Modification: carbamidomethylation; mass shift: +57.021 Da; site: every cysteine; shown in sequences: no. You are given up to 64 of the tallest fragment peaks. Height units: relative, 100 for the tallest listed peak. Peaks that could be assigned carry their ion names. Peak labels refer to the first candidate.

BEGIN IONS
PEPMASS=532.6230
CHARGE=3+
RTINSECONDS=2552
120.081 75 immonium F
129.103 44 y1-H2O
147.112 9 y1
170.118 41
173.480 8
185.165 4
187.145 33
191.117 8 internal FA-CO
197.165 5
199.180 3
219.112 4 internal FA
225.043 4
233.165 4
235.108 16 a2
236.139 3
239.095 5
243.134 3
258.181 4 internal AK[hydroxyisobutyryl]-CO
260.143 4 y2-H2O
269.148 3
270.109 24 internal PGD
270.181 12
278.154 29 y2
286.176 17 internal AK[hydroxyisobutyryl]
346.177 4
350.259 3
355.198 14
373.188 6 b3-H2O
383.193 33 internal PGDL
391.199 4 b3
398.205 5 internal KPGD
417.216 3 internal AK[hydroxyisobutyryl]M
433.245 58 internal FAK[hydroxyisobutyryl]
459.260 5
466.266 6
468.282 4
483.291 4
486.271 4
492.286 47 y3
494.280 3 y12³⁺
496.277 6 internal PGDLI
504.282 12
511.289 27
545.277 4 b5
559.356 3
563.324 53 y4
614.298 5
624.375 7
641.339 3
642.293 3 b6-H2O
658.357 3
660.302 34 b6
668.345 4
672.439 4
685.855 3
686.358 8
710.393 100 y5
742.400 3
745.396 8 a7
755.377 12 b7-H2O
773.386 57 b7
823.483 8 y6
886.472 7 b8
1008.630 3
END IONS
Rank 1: DFKPGDLIFAK[hydroxyisobutyryl]MK [very likely]
Modified residues: hydroxyisobutyrylation on K11
Molecular formula: C75H118N16O20S
Monoisotopic mass: 1594.8429 Da
Precursor mass error: +2.7 ppm
Explained intensity: 73%
Bond coverage: 10 of 12
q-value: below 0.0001
Measured neutral mass: 1594.847 Da
Order taken from the database: F2-K3, P4-G5

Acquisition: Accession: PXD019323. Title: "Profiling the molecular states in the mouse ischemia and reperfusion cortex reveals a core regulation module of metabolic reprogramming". Origin (species): Mus musculus. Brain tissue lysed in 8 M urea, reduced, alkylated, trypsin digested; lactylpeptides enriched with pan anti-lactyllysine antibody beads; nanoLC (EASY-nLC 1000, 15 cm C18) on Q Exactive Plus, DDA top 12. The proteins had been digested by trypsin. These are HCD spectra acquired on Q Exactive Plus.